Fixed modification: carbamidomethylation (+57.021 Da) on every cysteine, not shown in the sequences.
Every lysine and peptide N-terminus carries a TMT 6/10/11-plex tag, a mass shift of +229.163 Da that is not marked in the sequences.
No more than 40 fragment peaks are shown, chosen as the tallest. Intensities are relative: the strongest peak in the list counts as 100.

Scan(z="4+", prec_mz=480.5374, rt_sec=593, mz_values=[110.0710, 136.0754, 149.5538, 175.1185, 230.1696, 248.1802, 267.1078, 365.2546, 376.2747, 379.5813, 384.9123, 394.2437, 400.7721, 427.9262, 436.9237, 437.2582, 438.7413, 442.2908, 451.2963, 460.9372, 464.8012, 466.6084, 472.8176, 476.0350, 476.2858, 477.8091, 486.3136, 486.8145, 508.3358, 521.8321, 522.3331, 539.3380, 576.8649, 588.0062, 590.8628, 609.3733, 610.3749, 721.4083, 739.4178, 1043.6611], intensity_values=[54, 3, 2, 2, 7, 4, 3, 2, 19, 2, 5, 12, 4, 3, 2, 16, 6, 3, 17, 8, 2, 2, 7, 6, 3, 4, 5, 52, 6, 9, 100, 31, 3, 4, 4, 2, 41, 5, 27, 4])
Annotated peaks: y1 +K = 376.2747, y2 +Y = 539.3380, y3 +A = 610.3749, y4 +E = 739.4178, y5++ +H = 438.7413, b3++ +KAA = 365.2546, b4++ +A = 400.7721, b5++ +T = 451.2963, b6++ +A = 486.8145, b7 +A = 1043.6611, b7++ = 522.3331, b8++ +H = 590.8628, b8+++ = 394.2437, b9+++ +E = 437.2582, b10+++ +A = 460.9372, y4-H2O = 721.4083, b5-H2O++ = 442.2908, b6-H2O++ = 477.8091, p-H2O++++ = 476.0350, p-NH3++++ = 476.2858, int HE = 267.1078, imm(H) = 110.0710, imm(Y) = 136.0754, whole tag = 230.1696
Proposed peptide: KAAATAAHEAYK
Probability: 99%
Runners-up: n/a
PTMs: only the fixed ones | Precursor mass error: -2.1 ppm | Matched intensity: 87%

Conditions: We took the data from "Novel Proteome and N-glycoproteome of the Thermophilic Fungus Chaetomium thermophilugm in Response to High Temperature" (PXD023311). The sample is from Thermochaetoides thermophila. Conditions of this sample: strain: CGMCC 3.17990; material: mycelium; medium: CCM medium; time: 3 days growth; temperature: 30, 50 and 55 °C mixed in one TMT set; fraction: 6. Proteolysis was carried out with trypsin. Instrument used: Q Exactive Plus. Fragmentation used: HCD.